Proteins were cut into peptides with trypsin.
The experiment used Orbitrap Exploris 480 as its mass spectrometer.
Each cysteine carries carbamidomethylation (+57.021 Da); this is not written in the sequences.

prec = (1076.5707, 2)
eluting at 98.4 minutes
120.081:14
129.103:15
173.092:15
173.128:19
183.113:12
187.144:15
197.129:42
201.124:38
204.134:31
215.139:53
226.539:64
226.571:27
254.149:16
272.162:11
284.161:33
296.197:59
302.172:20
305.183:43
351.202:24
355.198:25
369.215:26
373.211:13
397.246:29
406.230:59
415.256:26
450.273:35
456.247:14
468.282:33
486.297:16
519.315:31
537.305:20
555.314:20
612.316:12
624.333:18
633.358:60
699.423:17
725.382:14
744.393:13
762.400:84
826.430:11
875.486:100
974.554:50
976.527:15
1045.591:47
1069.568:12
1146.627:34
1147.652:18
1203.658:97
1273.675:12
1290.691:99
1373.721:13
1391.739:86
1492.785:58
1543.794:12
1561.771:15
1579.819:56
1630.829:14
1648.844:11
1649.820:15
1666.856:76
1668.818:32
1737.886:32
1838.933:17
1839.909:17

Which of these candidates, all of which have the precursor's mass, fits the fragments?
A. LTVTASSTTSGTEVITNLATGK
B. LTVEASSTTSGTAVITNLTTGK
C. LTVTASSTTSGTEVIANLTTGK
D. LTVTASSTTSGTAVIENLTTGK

Pick D, LTVTASSTTSGTAVIENLTTGK. For the b and y ions, the match counts are 15 for A, 7 for B, 18 for C and 20 for D.

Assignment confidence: 0.99
Assignments:
ion	m/z
y1-H2O+	129.103
internal-TA	173.092
internal-TV-CO	173.128
internal-TV-H2O	183.113
a2+	187.144
b2-H2O+	197.129
internal-TV	201.124
y2+	204.134
b2+	215.139
internal-VTA-H2O	254.149
internal-VTA	272.162
internal-TVT-H2O	284.161
b3-H2O+	296.197
internal-TVT	302.172
y3+	305.183
internal-TVTA	373.211
b4-H2O+	397.246
y4+	406.230
b4+	415.256
internal-VIEN	456.247
b5-H2O+	468.282
b5+	486.297
y5+	519.315
b6-H2O+	555.314
y6+	633.358
y7-H2O+	744.393
y7+	762.400
y8+	875.486
y9+	974.554
y10+	1045.591
y12+	1203.658
y13-NH3+	1273.675
y13+	1290.691
y14-H2O+	1373.721
y14+	1391.739
y15+	1492.785
y16+	1579.819
y17-H2O+	1648.844
y17-NH3+	1649.820
y17+	1666.856
y18+	1737.886
y19+	1838.933